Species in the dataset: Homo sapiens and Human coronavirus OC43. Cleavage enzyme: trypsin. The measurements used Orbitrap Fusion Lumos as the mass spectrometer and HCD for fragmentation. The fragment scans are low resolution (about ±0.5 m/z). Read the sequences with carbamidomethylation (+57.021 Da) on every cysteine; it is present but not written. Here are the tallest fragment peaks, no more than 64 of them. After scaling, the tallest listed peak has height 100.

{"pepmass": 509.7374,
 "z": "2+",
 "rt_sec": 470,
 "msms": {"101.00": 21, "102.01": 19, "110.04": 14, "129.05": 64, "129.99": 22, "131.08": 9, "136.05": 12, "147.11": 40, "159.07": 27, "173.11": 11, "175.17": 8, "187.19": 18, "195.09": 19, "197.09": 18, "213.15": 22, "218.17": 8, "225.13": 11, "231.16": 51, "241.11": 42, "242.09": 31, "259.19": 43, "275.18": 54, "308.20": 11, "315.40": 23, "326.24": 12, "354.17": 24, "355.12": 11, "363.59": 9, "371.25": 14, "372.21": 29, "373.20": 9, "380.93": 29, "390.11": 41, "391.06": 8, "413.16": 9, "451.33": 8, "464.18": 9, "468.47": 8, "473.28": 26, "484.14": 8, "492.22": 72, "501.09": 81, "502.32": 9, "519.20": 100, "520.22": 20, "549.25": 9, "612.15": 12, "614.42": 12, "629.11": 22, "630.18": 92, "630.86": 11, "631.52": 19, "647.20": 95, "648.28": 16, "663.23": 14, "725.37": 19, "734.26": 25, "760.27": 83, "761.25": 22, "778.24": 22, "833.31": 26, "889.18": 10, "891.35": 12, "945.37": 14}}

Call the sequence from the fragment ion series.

The 2+ precursor ion, m/z 509.7374, has neutral mass 1017.460 Da.

y-ion series, C-terminus onward, starting at 19.018 (water plus a proton):
y1 147.11: +128.09 = K/Q
y2 218.17: +71.06 = A
y3 275.18: +57.01 = G
y4 390.11: +114.93 = D
y5 519.20: +129.09 = E
y6 647.20: +128.00 = K/Q
y7 760.27: +113.07 = L/I
Step from the last y ion to MH+: 258.20 = perhaps E + E

Reading from the N-terminal end, the b series starts at a proton (1.007):
b2 259.19: +258.18 = perhaps E + E
b3 372.21: +113.02 = L/I

Combined: {258.18}L(K/Q)EDGA(K/Q). These steps give only the mass of each gap. L is written for L/I.

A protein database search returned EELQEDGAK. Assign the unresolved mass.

EE accounts for the 258.18 gap (calc. 258.085).
Peptide mass: 1017.461 Da (calculated).

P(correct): 99%
Interpreted peaks: y1 +K at 147.11, y2 +A at 218.17, y3 +G at 275.18, y4 +D at 390.11, y5 +E at 519.20, y6 +Q at 647.20, y7 +L at 760.27, y7^2 at 380.93, b2 +EE at 259.19, b3 +L at 372.21, y1-H2O at 129.05, b2-H2O at 241.11, b3-H2O at 354.17, b5-NH3 at 612.15, a2 at 231.16, parent-H2O^2 at 501.09, b3 M+1 at 373.20, y4 M+1 at 391.06, y5 M+1 at 520.22, y6 M+1 at 648.28, y7 M+1 at 761.25